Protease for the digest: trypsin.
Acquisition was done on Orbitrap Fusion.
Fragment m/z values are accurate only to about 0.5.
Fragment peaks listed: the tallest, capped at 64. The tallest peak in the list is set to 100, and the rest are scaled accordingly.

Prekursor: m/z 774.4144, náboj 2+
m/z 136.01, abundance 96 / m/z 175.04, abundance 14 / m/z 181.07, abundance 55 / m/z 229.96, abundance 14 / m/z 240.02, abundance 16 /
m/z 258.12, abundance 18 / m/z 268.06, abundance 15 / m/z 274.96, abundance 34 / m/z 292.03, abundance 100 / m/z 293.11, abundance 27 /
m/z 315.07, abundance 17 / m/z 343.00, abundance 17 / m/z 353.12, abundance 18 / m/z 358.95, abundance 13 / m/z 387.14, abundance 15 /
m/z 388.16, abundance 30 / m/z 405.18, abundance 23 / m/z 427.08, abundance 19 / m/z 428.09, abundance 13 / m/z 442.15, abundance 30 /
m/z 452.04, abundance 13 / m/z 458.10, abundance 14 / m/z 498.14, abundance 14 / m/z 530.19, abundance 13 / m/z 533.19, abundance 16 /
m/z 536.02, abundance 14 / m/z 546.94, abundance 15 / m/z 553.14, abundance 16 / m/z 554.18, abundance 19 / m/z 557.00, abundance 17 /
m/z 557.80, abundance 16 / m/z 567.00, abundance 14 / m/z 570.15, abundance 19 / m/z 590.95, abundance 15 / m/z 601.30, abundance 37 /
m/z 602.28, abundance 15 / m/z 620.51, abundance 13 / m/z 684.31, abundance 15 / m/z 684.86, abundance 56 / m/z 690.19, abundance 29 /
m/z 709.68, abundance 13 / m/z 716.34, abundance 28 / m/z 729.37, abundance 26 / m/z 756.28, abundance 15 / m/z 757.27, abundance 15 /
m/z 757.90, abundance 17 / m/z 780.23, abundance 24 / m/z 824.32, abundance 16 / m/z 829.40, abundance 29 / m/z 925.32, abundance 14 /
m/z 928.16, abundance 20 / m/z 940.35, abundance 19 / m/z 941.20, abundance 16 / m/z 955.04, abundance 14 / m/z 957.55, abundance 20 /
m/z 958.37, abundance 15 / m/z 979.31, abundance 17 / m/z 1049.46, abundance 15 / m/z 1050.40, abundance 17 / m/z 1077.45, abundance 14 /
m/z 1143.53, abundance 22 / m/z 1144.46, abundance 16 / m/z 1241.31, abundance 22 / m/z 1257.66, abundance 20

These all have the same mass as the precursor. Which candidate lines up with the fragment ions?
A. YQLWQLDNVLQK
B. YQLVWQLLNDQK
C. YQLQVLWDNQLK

Answer: A
How many b and y ions match? 11 for A, 5 for B and 5 for C.

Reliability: confident
Peak assignments:
| m/z | ion |
|---|---|
| 388.16 | y3 |
| 601.30 | y5 |
| 716.34 | y6 |
| 829.40 | y7 |
| 957.55 | y8 |
| 1143.53 | y9 |
| 292.03 | b2 |
| 405.18 | b3 |
| 258.12 | y2-NH3 |
| 387.14 | b3-H2O |
| 274.96 | y2 or b2-NH3 |
| 602.28 | y5 iso1 |
| 958.37 | y8 iso1 |
| 1144.46 | y9 iso1 |